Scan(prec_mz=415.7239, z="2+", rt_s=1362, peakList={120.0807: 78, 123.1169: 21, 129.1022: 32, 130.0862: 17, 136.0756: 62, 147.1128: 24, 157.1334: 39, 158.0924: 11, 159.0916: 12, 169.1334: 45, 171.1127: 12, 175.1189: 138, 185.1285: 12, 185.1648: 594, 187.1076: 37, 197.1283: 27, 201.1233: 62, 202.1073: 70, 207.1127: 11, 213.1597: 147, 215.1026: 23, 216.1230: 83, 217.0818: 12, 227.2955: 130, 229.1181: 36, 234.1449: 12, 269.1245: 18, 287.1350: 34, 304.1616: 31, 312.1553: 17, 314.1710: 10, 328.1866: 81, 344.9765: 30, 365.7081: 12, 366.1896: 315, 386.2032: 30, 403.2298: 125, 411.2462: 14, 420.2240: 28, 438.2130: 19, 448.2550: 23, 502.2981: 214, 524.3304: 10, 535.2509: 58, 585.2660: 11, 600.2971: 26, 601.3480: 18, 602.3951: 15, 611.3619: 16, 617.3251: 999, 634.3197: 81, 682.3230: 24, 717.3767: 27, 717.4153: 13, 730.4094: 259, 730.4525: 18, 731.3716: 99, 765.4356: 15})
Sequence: VPVDWSK
How sure: confident
Also possible: none found
Modifications: none | Molecular formula: C39H59N9O11 | Error: -0.2 ppm | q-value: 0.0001 | Source protein: Plastin-3 (PLS3, P13797) | Protein positions: 438-444 | Measured neutral mass: 829.433 Da
Assigned peaks:
  129.1022 y1-H2O
  130.0862 y1-NH3
  147.1128 y1
  159.0916 immonium W
  169.1334 a2
  197.1283 b2
  234.1449 y2
  366.1896 y6(2+)
  420.2240 y3
  535.2509 y4
  634.3197 y5
  731.3716 y6

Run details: The origin of the sample is Homo sapiens. Proteolytic enzyme: trypsin. The mass spectrometer used was Orbitrap Exploris 480, with HCD as the fragmentation method.